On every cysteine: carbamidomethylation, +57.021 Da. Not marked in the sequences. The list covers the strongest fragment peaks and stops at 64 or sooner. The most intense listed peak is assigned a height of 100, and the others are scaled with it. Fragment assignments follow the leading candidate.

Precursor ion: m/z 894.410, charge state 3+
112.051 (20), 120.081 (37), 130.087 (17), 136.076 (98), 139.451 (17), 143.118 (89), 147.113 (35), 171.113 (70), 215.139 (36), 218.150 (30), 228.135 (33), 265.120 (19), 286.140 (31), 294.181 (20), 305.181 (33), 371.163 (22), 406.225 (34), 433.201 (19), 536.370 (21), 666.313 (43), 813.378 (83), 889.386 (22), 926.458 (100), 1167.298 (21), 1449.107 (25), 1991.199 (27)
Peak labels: 120.081 is immonium F; 130.087 is y1-NH3; 136.076 is immonium Y; 143.118 is a2; 147.113 is y1; 171.113 is b2; 218.150 is y2; 286.140 is b3; 305.181 is y3; 406.225 is y4; 433.201 is b4; 666.313 is y6; 813.378 is y7; 926.458 is y8
Suggested sequence: AVDFQEAQSYADDNSLLFMETSAK selected as M+1 (0.90)
Calculated monoisotopic mass: 2679.2010 Da | Intensity explained: 72% | From protein: Ras-related protein Rab-5A (RAB5A, P20339) | Position in protein: 142-165 | Taxon: Homo sapiens | Observed mass: 2680.208 Da (M+1 peak)

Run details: Source organism: Homo sapiens. Conditions of this sample: strain: HUVEC (primary human umbilical vein endothelial cells); material: endothelial cells; treatment: interleukin 1-beta; extract: cytoplasmic fraction; method: Q Exactive, data-dependent acquisition, label-free. Digest: trypsin. The method of fragmentation was HCD.